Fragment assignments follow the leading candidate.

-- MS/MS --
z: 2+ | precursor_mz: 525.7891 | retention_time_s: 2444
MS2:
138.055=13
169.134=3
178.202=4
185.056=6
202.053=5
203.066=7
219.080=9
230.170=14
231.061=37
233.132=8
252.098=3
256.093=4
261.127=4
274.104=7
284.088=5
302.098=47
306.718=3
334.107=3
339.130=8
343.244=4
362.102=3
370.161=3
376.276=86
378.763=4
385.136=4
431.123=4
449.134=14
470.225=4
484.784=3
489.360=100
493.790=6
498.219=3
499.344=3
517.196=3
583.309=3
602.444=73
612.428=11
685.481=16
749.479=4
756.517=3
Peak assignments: y1 at 376.276, y2 at 489.360, y3 at 602.444, y4 at 749.479, b2 at 231.061, b3 at 302.098, b4 at 449.134, y4-CH4SO at 685.481, y5-CH4SO at 756.517, b3-H2O at 284.088, b4-CH4SO at 385.136, b4-H2O at 431.123, b5-CH4SO at 498.219, a2 at 203.066, a3 at 274.104, p-CH4SO²⁺ at 493.790, int(AM[Oxidation]) at 219.080, int(M[Oxidation]L-CO) at 233.132, int(M[Oxidation]L) at 261.127, int(DAM[Oxidation]) at 334.107, intact tag at 230.170
Matches:
* DDAM[Oxidation]LLK[TMT6plex]: 0.99
Monoisotopic mass: 1049.5630 Da; Precursor mass error: +0.6 ppm; Bond coverage: 5 of 6; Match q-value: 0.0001; Neutral mass: 1049.564 Da; Stretches of unproven order: none

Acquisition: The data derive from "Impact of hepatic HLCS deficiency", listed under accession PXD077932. The sample was prepared from Mus musculus. Sample conditions: run type: fraction series; material: liver; genotype: Hlcs floxed; time: 24 h fasted; tmt mix: eGFP-injected control and iCre-injected Hlcs liver knockout; fraction: 8. The proteins underwent trypsin digestion. Acquisition details: instrument Orbitrap Fusion Lumos, fragmentation HCD.